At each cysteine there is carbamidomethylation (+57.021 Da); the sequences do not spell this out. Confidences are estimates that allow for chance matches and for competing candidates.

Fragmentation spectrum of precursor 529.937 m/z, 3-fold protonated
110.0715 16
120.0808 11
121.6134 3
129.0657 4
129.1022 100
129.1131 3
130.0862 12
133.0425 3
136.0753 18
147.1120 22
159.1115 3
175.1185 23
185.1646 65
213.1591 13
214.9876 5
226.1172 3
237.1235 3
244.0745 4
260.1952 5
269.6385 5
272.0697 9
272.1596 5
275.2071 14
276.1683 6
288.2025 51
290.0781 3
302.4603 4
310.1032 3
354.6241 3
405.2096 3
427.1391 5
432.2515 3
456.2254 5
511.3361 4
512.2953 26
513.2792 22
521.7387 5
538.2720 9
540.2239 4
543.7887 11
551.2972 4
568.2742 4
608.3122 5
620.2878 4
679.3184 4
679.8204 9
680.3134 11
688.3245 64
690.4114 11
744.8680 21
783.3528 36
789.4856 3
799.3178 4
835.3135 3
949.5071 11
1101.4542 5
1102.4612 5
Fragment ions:
ion	m/z
y1	147.1120
y2	275.2071
y6	690.4114
y7	789.4856
y8	949.5071
y9++	543.7887
y10++	608.3122
y11++	688.3245
y12++	744.8680
b2	213.1591
b6	799.3178
y1-H2O	129.1022
y1-NH3	130.0862
y11-H2O++	679.3184
y11-NH3++	679.8204
a2	185.1646
int. CEH	427.1391
int. ICEH	540.2239
imm H	110.0715
imm C(cam)	133.0425
Plausible peptides:
1) VICEHCVTTNVKK: firm
Mods: only the fixed ones | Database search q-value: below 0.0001 | Measured neutral mass: 1586.789 Da

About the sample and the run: In terms of species, the sample is from Nasonia vitripennis. Enzyme used for proteolysis: trypsin. MS used: Q Exactive HF.